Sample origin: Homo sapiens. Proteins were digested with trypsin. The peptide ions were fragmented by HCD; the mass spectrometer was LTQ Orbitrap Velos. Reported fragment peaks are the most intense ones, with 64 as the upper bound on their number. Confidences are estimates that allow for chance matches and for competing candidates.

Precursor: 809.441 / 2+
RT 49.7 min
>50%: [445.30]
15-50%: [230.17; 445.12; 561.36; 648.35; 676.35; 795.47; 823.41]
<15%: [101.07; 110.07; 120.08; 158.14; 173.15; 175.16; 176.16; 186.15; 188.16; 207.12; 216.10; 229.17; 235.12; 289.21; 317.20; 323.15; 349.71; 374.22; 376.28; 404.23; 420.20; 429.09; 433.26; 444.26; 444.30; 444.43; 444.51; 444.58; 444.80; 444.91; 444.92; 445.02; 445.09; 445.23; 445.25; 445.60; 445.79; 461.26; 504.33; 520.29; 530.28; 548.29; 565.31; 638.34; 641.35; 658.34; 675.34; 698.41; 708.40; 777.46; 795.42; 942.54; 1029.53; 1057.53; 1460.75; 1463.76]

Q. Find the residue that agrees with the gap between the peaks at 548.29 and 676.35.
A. The two peaks differ by 128.06; this matches glutamine (Q), residue mass 128.06.

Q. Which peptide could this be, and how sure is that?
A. [TMT6plex]-SGSSQFPHGQK[TMT6plex]
Posterior probability: 99%
Also possible: none

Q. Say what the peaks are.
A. 376.28 (y1) | 504.33 (y2) | 561.36 (y3) | 698.41 (y4) | 795.47 (y5) | 942.54 (y6) | 317.20 (b1) | 374.22 (b2) | 461.26 (b3) | 548.29 (b4) | 676.35 (b5) | 823.41 (b6) | 1057.53 (b8) | 530.28 (b4-H2O) | 658.34 (b5-H2O) | 289.21 (a1) | 433.26 (a3) | 520.29 (a4) | 648.35 (a5) | 795.42 (a6) | 1029.53 (a8) | 323.15 (int HGQ) | 420.20 (int PHGQ) | 101.07 (immonium Q) | 110.07 (immonium H) | 120.08 (immonium F) | 230.17 (whole tag)

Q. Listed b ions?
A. b1, b2, b3, b4, b5, b6 and b8.

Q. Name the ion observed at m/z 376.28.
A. m/z 376.28 corresponds to y1, i.e. the last residue (K), charge 1+.

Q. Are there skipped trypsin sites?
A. No missed cleavages.

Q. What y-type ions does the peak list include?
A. y1, y2, y3, y4, y5 and y6.